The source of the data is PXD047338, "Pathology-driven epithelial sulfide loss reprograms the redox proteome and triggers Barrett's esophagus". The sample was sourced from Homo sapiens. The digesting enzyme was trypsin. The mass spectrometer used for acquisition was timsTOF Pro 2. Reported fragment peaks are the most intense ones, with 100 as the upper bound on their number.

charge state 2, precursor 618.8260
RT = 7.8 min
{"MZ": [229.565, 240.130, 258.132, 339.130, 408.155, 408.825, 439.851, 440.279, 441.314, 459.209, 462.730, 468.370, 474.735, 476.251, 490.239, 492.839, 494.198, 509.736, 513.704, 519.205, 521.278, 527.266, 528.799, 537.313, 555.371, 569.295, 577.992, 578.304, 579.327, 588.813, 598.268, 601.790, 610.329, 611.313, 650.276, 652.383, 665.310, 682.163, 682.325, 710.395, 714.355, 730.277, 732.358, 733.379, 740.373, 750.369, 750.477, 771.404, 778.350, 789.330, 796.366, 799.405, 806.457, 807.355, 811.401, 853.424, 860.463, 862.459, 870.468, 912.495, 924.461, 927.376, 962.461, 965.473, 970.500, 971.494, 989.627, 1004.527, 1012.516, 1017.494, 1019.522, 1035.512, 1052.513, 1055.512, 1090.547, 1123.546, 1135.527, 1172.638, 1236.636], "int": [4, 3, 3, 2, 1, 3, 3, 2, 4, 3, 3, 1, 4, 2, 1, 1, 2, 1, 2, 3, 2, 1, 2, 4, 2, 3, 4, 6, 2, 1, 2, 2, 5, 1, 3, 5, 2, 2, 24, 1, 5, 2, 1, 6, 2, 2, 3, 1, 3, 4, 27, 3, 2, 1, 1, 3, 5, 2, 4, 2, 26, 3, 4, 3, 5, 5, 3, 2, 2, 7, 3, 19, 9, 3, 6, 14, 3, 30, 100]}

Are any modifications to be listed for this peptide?
Yes, the peptide bears oxidation on M7.

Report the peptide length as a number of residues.
A total of 10 residues.

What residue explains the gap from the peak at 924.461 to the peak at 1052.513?
The distance between the peaks is 128.052, which fits the residue mass of glutamine (Q), 128.059.

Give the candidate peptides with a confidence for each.
1. LAQKNPM[+15.9949]YQK	99%

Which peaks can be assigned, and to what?
p at 1236.636 | y6 at 796.366 | y7 at 924.461 | y5 at 682.325 | y8-17 at 1035.512 | y9 at 1123.546 | y8 at 1052.513 | b9 at 1090.547 | y7-64 at 860.463 | b6 at 652.383 | b5-18 at 537.313 | b8 at 962.461 | b7 at 799.405 | y7^2+ at 462.730 | int(PM[+15.9949]Y) at 408.155